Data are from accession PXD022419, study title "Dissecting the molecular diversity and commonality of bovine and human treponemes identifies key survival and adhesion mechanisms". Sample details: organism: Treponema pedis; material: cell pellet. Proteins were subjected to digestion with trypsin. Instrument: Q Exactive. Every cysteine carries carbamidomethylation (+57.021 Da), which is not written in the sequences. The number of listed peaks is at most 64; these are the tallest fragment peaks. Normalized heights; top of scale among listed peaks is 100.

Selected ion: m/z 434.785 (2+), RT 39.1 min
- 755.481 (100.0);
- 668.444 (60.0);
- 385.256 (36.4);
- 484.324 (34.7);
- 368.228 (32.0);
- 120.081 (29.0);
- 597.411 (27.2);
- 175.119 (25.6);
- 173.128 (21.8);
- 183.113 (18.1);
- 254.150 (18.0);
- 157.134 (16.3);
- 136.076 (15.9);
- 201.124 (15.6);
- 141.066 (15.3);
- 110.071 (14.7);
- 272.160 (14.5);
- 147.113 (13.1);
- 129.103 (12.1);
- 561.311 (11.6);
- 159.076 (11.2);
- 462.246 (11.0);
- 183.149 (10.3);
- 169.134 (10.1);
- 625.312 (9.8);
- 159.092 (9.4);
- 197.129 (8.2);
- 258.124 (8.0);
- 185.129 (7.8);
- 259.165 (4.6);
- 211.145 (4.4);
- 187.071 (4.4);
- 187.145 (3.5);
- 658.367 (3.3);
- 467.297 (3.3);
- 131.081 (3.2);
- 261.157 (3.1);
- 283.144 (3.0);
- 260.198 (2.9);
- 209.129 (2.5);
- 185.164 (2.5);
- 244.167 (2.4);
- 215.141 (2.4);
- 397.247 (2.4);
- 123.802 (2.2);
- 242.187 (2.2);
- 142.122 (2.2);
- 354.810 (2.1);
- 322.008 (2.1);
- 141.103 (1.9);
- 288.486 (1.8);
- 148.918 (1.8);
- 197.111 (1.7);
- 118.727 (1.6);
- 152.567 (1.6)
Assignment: ISAIVPIR
Confidence in the match: 50%
Next best: LSAIVPIR (confidence 50%)
These differ only by I and L, which have the same mass.
Peak identities, taking the likeliest candidate: 175.119 -> y1, 385.256 -> y3, 484.324 -> y4, 597.411 -> y5, 668.444 -> y6, 755.481 -> y7, 201.124 -> b2, 272.160 -> b3, 368.228 -> y3-NH3, 467.297 -> y4-NH3, 183.113 -> b2-H2O, 254.150 -> b3-H2O, 173.128 -> a2, 244.167 -> a3, 131.081 -> internal-SA-CO, 141.066 -> internal-SA-H2O, 157.134 -> internal-AI-CO, 159.076 -> internal-SA, 169.134 -> internal-VP-CO, 183.149 -> internal-PI-CO, 185.129 -> internal-AI, 197.129 -> internal-VP, 211.145 -> internal-PI